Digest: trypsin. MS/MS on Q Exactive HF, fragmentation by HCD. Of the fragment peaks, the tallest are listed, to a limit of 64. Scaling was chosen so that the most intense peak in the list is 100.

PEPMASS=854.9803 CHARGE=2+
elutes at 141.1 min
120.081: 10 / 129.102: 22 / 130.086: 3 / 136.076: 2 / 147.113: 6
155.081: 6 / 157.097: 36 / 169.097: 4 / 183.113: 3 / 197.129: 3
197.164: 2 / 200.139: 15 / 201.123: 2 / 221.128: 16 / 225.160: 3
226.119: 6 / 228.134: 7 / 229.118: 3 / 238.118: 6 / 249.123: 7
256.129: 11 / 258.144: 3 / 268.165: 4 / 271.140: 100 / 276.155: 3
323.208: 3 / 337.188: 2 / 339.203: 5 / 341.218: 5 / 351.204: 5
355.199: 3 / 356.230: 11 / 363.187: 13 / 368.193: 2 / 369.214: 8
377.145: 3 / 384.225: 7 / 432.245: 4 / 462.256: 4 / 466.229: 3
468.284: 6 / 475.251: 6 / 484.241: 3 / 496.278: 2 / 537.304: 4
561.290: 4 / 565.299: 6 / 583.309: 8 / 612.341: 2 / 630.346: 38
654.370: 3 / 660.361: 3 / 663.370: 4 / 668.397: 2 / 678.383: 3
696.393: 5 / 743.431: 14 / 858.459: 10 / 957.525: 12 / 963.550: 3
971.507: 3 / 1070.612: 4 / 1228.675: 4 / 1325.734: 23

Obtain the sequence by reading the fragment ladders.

Precursor (2+) at m/z 854.9803: neutral mass 1707.946 Da.

For the y series, read from the C-terminus and start from water plus a proton (19.018):
y1 147.113: +128.095 = K
y2 276.155: +129.042 = E
y3 363.187: +87.032 = S
y4 462.256: +99.069 = V
y6 630.346: +168.090 = a mass that would fit A + P
y7 743.431: +113.085 = L/I
y8 858.459: +115.028 = D
y9 957.525: +99.066 = V
y10 1070.612: +113.087 = L/I
y12 1228.675: +158.063 = a mass that would fit A + S, or G + T
y13 1325.734: +97.059 = P
Last y ion to whole peptide (MH+): 383.22 = an unassigned stretch

b ladder as read from the N-terminus, with a proton (1.007) as the base:
b 157.097: +156.090 = a mass that would fit R, or G + V
b 271.140: +114.043 = N
b 384.225: +113.085 = L/I

Partial sequence: <gap 156.090>NLP<gap 158.063>LVDL<gap 168.090>VSEK. L stands for leucine or isoleucine, which have the same mass.

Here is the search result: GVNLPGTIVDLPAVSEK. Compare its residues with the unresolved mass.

The gap of 156.090 is GV, calculated 156.090.
The gap of 158.063 is GT, calculated 158.069.
The gap of 168.090 is PA, calculated 168.090.
Whole peptide: calculated 1707.941 Da, measured 1707.946.

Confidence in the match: 0.99
Ions assigned: y1 147.113, y2 276.155, y3 363.187, y4 462.256, y6 630.346, y7 743.431, y8 858.459, y9 957.525, y10 1070.612, y12 1228.675, y13 1325.734, y13++ 663.370, b2 157.097, b3 271.140, b4 384.225, y1-NH3 130.086, y2-H2O 258.144, y6-H2O 612.341, y13-H2O++ 654.370, a2 129.102, a4 356.230, internal PG 155.081, internal PA 169.097, internal NL-CO 200.139, internal DL-CO 201.123, internal NL 228.134, internal DL 229.118, internal PGT-H2O 238.118, internal PGT 256.129, internal LPG 268.165, internal PAVS 355.199, internal LPGT 369.214, internal PGTIV 468.284, internal PAVSE 484.241, internal PGTIVD 583.309